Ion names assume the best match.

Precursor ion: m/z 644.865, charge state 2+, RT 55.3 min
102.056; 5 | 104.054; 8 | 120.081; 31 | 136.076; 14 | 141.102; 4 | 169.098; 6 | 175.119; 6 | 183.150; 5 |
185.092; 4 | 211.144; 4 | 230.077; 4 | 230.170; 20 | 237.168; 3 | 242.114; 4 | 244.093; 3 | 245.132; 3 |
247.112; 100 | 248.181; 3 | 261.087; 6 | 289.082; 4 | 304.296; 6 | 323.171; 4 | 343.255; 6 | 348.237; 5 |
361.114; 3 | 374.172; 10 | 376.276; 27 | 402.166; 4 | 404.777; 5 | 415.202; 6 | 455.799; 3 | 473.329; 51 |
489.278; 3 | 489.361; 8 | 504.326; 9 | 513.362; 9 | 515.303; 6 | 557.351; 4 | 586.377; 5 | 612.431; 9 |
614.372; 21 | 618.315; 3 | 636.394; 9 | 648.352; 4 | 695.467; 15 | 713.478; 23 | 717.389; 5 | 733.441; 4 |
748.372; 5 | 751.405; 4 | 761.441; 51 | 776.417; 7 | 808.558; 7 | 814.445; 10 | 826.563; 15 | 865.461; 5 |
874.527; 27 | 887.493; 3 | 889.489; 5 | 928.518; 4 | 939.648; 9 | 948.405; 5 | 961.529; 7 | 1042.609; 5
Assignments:
y2+	247.112
y4+	415.202
b3+	515.303
b4+	614.372
b5+	761.441
b6+	874.527
b8+	1042.609
a4+	586.377
a5+	733.441
M immonium	104.054
F immonium	120.081
intact tag	230.170
Top candidate: (+229.16)-DLGVFIPAPM
P(correct): 0.95
Share of listed intensity explained: 42% | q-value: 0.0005 | Observed mass: 1287.715 Da

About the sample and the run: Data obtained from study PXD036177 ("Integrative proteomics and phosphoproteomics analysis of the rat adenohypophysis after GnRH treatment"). The analysed material came from Rattus norvegicus. Protease used: trypsin. Instrument: Q Exactive HF, HCD.